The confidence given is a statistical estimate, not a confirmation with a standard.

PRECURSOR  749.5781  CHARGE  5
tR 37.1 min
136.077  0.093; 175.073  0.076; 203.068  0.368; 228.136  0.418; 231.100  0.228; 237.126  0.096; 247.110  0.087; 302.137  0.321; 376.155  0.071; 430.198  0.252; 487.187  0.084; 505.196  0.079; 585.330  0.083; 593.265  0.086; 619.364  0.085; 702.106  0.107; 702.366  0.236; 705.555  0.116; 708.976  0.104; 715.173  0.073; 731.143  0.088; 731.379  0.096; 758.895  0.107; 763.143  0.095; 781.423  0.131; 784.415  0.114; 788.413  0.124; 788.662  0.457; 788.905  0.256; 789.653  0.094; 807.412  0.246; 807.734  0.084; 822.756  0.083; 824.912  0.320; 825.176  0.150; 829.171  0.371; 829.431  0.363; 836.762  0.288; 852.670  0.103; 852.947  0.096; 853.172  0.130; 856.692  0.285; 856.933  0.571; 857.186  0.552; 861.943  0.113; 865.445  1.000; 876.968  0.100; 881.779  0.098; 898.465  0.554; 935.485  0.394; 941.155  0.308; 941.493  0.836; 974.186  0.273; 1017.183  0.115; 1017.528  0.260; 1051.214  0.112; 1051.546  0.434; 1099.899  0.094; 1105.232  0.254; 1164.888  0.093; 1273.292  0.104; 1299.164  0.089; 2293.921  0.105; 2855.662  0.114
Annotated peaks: 136.077 -> imm. Y, 175.073 -> a2, 203.068 -> b2, 302.137 -> b3, 430.198 -> b4, 593.265 -> b5, 781.423 -> y6, 807.412 -> y21 3+, 865.445 -> y23 3+, 876.968 -> y15 2+, 898.465 -> y24 3+, 941.155 -> y25 3+, 941.493 -> y25 3+ 13C, 974.186 -> y26 3+, 1017.183 -> y27 3+, 1105.232 -> y29 3+
Proposed peptide: SDVQYTEVQVSSAESHKDLGKKDTETVYSEVRK at M+1
Assignment confidence: 90%
Modified residues: none | Formula: C159H256N44O60 | Explained intensity: 37% | Backbone bonds with an ion: 12 of 32 | Source protein: Platelet endothelial cell adhesion molecule (PECAM1, P16284) | Position in protein: 686-718 | Residues whose order the peaks leave open: S1-D2, A13-D18, L19-V27, Y28-K33

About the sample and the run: Species sampled: Homo sapiens. The technique used to fragment the peptides was HCD.